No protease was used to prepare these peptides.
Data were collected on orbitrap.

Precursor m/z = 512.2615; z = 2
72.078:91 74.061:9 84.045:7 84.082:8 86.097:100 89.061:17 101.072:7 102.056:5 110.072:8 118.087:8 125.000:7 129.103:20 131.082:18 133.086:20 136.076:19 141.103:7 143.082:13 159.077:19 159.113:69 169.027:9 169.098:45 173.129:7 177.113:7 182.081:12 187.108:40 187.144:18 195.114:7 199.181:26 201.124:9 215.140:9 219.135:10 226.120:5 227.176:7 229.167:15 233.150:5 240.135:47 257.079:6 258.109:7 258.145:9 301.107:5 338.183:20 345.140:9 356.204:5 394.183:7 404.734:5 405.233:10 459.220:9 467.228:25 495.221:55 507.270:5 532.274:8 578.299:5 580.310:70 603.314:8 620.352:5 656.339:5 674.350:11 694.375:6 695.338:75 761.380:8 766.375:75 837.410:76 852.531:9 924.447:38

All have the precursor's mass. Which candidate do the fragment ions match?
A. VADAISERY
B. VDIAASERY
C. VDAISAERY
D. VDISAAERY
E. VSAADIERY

Result: E, VSAADIERY. b and y ions matched to peaks: 4 for A, 4 for B, 4 for C, 4 for D and 10 for E.

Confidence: confident
Marked peaks: y1 at 182.08 | y2 at 338.18 | y3 at 467.23 | y4 at 580.31 | y5 at 695.34 | y6 at 766.38 | y7 at 837.41 | y8 at 924.45 | b2 at 187.11 | b3 at 258.15 | b2-H2O at 169.10 | b3-H2O at 240.14 | a2 at 159.11 | SA-CO internal at 131.08 | AA internal at 143.08 | SA internal at 159.08 | AAD internal at 258.11 | SAAD internal at 345.14 | imm. E-H2O at 84.05 | imm. L/I at 86.10 | imm. E at 102.06 | imm. Y at 136.08